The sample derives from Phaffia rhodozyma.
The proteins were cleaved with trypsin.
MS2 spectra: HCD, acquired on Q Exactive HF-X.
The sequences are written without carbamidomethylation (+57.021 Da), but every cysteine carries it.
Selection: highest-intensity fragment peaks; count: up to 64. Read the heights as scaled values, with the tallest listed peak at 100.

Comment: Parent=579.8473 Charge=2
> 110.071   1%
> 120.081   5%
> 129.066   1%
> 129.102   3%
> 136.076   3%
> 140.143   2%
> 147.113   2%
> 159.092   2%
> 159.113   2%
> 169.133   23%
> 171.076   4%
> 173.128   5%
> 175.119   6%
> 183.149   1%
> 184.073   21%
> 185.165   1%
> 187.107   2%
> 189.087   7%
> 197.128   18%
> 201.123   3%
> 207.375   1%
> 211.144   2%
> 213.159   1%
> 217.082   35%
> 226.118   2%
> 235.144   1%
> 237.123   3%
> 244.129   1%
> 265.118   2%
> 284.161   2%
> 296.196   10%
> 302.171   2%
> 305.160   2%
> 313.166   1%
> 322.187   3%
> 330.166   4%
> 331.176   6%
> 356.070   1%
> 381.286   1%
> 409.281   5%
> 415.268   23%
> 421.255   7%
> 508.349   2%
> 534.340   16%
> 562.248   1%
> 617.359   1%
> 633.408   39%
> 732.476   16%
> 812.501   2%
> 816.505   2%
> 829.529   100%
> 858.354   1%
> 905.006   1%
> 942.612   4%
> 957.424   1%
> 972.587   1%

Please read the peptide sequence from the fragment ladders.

With m/z 579.8473 and charge 2+, the precursor has a neutral mass of 1157.680 Da.

y ladder as read from the C-terminus, with water plus a proton (19.018) as the base:
y1 175.119: +156.101 = R
y2 322.187: +147.068 = F
y3 421.255: +99.068 = V
y4 534.340: +113.085 = L/I
y5 633.408: +99.068 = V
y6 732.476: +99.068 = V
y7 829.529: +97.053 = P
y8 942.612: +113.083 = L/I
From the last y ion up to MH+: 216.08 = a mass that would fit D + T, or E + S

b series, N-terminal residue first, counted from a proton (1.007):
b2 217.082: +216.075 = a mass that would fit D + T, or E + S
b3 330.166: +113.084 = L/I

These singly charged ions give only part of the sequence: [gap 216.075]LPVVLVFR. Leu and Ile weigh the same, so both are written L.

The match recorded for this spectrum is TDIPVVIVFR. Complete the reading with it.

The gap of 216.075 is TD, calculated 216.075.
The peptide's calculated mass is 1157.681 Da.

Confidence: secure
Matched peaks: immonium F at 120.081 | int. PV-CO at 169.133 | y1 at 175.119 | int. IP-CO at 183.149 | int. VI-CO at 185.165 | a2 at 189.087 | int. PV at 197.128 | int. IP at 211.144 | int. VI at 213.159 | b2 at 217.082 | int. PVV at 296.196 | a3 at 302.171 | y2-NH3 at 305.160 | y2 at 322.187 | b3 at 330.166 | int. IPVV at 409.281 | y7++ at 415.268 | y3 at 421.255 | int. PVVIV at 508.349 | y4 at 534.340 | y5 at 633.408 | y6 at 732.476 | y7-NH3 at 812.501 | y7 at 829.529 | y8 at 942.612